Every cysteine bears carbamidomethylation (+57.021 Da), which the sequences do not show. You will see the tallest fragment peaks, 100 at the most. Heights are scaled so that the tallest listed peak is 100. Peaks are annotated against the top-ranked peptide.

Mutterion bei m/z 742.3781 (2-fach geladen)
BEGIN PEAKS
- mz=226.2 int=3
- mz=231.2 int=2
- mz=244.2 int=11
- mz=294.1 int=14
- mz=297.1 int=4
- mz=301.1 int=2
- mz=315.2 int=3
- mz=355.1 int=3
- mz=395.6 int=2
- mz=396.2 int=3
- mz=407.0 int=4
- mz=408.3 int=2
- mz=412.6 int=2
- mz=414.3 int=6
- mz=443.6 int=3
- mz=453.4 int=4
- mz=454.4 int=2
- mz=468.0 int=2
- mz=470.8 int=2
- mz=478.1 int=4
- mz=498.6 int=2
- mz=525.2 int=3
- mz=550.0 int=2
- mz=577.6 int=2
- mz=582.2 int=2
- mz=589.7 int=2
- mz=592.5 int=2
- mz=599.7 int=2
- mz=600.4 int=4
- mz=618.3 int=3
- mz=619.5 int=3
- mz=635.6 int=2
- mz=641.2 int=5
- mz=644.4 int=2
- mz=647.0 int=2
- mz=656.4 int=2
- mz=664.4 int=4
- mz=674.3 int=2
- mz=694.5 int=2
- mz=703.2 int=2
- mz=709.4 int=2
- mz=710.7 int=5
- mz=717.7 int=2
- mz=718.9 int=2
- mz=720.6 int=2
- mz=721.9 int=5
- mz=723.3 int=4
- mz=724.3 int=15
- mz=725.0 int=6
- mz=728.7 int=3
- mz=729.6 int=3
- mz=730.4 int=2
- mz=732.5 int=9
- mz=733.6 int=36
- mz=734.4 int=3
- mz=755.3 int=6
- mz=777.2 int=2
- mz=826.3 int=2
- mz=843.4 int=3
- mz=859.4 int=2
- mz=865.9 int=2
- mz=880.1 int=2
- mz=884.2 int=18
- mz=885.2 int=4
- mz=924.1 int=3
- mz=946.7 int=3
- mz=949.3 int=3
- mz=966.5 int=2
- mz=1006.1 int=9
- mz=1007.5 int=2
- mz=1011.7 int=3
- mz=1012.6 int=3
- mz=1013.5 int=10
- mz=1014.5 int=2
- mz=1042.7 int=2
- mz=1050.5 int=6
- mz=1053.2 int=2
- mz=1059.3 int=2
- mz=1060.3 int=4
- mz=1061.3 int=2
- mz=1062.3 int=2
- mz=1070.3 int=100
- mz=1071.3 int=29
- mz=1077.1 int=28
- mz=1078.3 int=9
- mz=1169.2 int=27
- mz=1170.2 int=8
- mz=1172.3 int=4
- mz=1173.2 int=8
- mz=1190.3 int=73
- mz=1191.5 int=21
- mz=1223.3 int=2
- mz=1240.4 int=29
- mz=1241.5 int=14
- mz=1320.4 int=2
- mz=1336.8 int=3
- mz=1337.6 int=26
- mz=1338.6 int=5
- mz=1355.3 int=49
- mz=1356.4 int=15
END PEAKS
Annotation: y2 (294.1) | b3-H2O (297.1) | y3 (407.0) | y4 (478.1) | y5 (641.2) | precursor-H2O++ (733.6) | y6 (755.3) | b8-NH3 (826.3) | y7 (884.2) | y7 M+1 (885.2) | b9 (1006.1) | y8 (1013.5) | y8 M+1 (1014.5) | b10-NH3 (1060.3) | b10-NH3 M+1 (1061.3) | y9 (1070.3) | y9 M+1 (1071.3) | b10 (1077.1) | b10 M+1 (1078.3) | y10 (1169.2) | y10 M+1 (1170.2) | b11-H2O (1172.3) | b11 (1190.3) | b11 M+1 (1191.5) | y11-NH3 (1223.3) | y11 (1240.4) | y11 M+1 (1241.5) | b12-NH3 (1320.4) | b12 (1337.6) | b12 M+1 (1338.6) | y12 (1355.3) | y12 M+1 (1356.4)
Candidates, best first:
1) KDAVGEENYAIFK [almost certain]
Mods: none
Formula: C67H102N16O22
Mass error: +4.2 ppm
Matched intensity: 73%
Backbone bonds with an ion: 12 of 12
Source protein: Lysine--tRNA ligase (lysS, A0A2T5IPC8)
Position in protein: 98-110
Species: Trichococcus patagoniensis

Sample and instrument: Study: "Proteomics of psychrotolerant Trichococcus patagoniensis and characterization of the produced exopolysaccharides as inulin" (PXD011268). The sample was sourced from Trichococcus patagoniensis. The sample: strain: DSM 18806T; material: cells; treatment: growth at 0 °C; extract: French press lysate, in-gel tryptic digest; fraction: gel slice b. Digested with trypsin. Fragmentation: CID; instrument: LTQ Orbitrap. Fragments were measured at unit resolution, so match them within 0.5 m/z.